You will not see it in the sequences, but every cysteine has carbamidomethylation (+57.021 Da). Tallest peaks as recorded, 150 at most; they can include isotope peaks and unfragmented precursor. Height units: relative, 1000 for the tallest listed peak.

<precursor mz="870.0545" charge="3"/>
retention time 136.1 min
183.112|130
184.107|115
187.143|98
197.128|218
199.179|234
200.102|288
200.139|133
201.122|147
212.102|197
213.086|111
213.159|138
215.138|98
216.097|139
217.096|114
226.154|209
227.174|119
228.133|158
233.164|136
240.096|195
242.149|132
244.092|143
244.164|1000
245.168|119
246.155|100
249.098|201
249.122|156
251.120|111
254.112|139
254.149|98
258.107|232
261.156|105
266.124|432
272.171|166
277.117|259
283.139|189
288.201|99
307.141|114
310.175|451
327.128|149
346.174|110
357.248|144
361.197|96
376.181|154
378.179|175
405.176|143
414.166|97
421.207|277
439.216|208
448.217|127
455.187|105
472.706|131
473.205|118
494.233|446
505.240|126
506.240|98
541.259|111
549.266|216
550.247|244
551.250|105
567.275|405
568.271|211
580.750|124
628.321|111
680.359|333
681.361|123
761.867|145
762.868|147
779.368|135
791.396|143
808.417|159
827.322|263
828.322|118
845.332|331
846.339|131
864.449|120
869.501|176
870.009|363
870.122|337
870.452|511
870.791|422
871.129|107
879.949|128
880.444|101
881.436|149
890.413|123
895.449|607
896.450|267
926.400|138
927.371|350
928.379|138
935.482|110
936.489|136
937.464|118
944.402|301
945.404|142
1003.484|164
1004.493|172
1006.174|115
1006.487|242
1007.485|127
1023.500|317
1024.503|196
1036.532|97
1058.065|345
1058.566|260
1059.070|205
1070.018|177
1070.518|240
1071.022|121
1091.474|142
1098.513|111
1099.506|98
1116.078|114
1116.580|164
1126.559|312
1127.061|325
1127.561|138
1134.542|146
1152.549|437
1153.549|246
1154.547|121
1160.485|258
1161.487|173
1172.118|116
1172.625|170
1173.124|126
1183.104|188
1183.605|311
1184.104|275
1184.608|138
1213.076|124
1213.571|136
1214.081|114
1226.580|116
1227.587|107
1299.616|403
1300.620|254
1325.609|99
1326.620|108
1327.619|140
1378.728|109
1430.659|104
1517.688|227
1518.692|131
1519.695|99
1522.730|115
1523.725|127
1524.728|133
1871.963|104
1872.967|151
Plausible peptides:
- QAAGDGGSSNVFSMFEQSQIQEYK (0.90)
PTMs: none
Error: -5.0 ppm
Explained intensity: 35%
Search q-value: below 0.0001
Protein's organism: Sparus aurata
Residues whose order the peaks leave open: Q1-A2, A3-N10, Y23-K24
Fragment ions:
200.10: b2
244.09: int AGD
254.11: b3-NH3
310.18: y2
405.18: int FEQ
421.21: y3-H2O
439.22: y3
448.22: int SNVF
549.27: y4-H2O
550.25: y4-NH3
551.25: y4-NH3 13C
567.28: y4
680.36: y5
681.36: y5 13C
791.40: y6-NH3
808.42: y6
827.32: b10-H2O
828.32: b10-H2O 13C
845.33: b10
846.34: b10 13C
895.45: y7
896.45: y7 13C
926.40: b11-H2O
927.37: b11-NH3
928.38: b11-NH3 13C
944.40: b11
945.40: b11 13C
1006.49: y8-NH3
1007.49: y8-NH3 13C
1023.50: y8
1024.50: y8 13C
1091.47: b12
1134.54: y9-H2O
1152.55: y9
1153.55: y9 13C
1154.55: y9 13C2
1160.49: b13-H2O
1161.49: b13-H2O 13C
1299.62: y10
1300.62: y10 13C
1430.66: y11
1517.69: y12
1518.69: y12 13C
1519.70: y12 13C2

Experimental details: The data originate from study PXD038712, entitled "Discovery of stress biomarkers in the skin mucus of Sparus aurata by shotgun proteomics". Sample source (organism): Sparus aurata. The sample: material: skin mucus; treatment: hypoxia. Cleavage enzyme: trypsin. The mass spectrometer used for acquisition was Q Exactive.